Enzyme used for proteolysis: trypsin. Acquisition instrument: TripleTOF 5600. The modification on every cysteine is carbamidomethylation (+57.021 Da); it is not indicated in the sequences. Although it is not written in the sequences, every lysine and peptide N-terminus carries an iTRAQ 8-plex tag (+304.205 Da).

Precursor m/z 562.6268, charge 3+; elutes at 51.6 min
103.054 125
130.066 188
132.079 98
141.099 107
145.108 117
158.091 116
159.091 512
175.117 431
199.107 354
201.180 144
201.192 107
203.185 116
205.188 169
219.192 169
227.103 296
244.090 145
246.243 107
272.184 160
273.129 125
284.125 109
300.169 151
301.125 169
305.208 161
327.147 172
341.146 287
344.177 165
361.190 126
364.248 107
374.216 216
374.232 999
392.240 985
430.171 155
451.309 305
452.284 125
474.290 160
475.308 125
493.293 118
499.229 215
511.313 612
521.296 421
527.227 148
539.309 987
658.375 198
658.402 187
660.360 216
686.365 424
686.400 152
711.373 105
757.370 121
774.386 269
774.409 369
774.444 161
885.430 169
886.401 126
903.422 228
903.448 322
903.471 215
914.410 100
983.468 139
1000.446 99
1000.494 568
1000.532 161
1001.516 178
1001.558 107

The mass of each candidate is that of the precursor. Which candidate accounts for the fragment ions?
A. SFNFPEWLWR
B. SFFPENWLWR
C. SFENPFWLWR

B, peptide SFFPENWLWR.

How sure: 99%
Peak identities: 539.309 b(2); 392.240 b(1); 511.313 a(2); 1000.494 y(7); 159.091 Imm-W; 175.117 y(1); 521.296 b(2)-18; 774.409 y(5); 199.107 int(PE-28); 903.448 y(6); 227.103 int(PE); 341.146 int(PEN); 660.360 y(4); 658.375 a(3); 885.430 y(6)-18; 344.177 y(2)-17; 474.290 y(3); 430.171 int(ENW); 300.169 int(WL); 244.090 int(EN); 983.468 y(7)-17; 757.370 y(5)-17; 158.091 y(1)-17; 364.248 a(1)